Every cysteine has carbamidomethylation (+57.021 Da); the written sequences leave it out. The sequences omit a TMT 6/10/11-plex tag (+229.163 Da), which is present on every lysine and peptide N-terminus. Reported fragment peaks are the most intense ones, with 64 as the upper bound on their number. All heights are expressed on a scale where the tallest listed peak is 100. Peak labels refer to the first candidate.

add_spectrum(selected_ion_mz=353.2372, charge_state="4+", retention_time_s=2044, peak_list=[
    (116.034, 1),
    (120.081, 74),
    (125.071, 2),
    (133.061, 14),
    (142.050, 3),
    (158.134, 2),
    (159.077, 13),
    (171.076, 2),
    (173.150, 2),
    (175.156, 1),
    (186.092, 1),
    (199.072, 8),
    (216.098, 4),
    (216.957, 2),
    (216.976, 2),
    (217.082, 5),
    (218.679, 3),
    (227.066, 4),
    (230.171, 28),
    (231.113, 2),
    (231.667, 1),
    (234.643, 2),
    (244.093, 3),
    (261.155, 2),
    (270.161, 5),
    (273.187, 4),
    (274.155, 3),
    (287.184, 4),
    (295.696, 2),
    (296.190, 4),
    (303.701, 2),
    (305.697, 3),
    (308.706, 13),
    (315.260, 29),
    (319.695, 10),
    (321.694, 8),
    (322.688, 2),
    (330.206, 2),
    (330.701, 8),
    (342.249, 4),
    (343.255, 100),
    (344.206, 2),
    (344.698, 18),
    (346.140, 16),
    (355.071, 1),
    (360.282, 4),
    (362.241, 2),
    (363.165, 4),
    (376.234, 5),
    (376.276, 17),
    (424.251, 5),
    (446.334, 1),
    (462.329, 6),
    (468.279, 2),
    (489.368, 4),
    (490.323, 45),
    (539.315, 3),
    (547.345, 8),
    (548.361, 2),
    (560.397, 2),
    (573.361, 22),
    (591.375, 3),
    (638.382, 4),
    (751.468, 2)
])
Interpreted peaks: y1 (376.276) | y3 (560.397) | b2 (468.279) | b2²⁺ (234.643) | b3 (539.315) | b3²⁺ (270.161) | b4 (638.382) | b4²⁺ (319.695) | b5 (751.468) | b5²⁺ (376.234) | b3-H2O²⁺ (261.155) | cleaved tag (230.171)
Rank 1: THAVLVALK
Est. probability: 0.90
Mods: only the fixed ones
Theoretical neutral mass: 1408.9172 Da
Bond coverage: 6 of 8
Source protein: Proteasome subunit alpha type-1 (Psma1, P18420)
Protein's organism: Rattus norvegicus
Order taken from the database: T1-H2, A7-L8

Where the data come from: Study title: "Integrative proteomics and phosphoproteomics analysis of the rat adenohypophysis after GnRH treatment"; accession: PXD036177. Sample species: Rattus norvegicus. Sample conditions: material: adenohypophysis; multiplexed conditions: negative control and GnRH (gonadorelin) treated. The proteins had been digested by trypsin. Instrument: Q Exactive HF, HCD.